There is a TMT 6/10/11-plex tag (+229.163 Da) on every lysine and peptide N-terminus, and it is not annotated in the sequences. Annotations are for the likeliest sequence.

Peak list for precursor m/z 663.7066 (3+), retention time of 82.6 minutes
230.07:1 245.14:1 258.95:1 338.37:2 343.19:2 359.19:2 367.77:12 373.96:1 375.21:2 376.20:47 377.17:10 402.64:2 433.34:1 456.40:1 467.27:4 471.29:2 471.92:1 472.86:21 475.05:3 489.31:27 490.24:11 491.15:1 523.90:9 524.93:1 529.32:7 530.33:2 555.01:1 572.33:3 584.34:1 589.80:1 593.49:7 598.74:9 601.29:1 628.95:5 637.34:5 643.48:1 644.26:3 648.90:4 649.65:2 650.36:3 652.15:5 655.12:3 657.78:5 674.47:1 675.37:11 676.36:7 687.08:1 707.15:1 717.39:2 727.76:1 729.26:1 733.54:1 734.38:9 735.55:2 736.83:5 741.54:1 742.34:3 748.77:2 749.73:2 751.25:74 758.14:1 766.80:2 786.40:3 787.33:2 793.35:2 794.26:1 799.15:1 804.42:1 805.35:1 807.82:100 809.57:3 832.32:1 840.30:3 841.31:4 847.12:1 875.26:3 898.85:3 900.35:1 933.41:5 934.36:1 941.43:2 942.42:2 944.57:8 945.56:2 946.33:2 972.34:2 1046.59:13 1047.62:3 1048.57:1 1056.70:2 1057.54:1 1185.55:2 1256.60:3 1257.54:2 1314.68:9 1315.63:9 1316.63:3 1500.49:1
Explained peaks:
376.20	y(1)
489.31	y(2)
675.37	y(3)
338.37	y(3)++
933.41	y(5)
467.27	y(5)++
343.19	b(1)
529.32	b(2)
941.43	b(6)
593.49	b(8)++
1314.68	b(9)
751.25	b(10)++
807.82	b(11)++
786.40	y(4)-H2O
648.90	b(9)-H2O++
377.17	y(1) 13C
490.24	y(2) 13C
530.33	b(2) 13C
934.36	y(5) 13C
1315.63	b(9) 13C
Rank 1: IWPTLTDEEWIK
Match probability: 99%
Could also be: none found
PTMs: only the fixed ones
Chemical formula: C89[13C]8H147N17[15N]2O25
Calculated mass: 1988.1025 Da
Precursor mass error: -2.3 ppm
Bonds covered: 8 of 11
Source protein: Pre-mRNA-processing-splicing factor 8 (PRPF8, Q6P2Q9)
Location: 1967-1978
Organism: Homo sapiens
Measured neutral mass: 1988.098 Da

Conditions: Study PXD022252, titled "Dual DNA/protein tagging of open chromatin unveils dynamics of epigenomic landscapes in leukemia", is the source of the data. The sample was obtained from Homo sapiens. Recorded for this sample: material: nuclear lysate; extract: streptavidin enrichment of biotin-tagged chromatin proteins. Proteins were digested with trypsin. Precursors were fragmented using CID; instrument: LTQ Orbitrap. The fragment scans are low resolution (about ±0.5 m/z).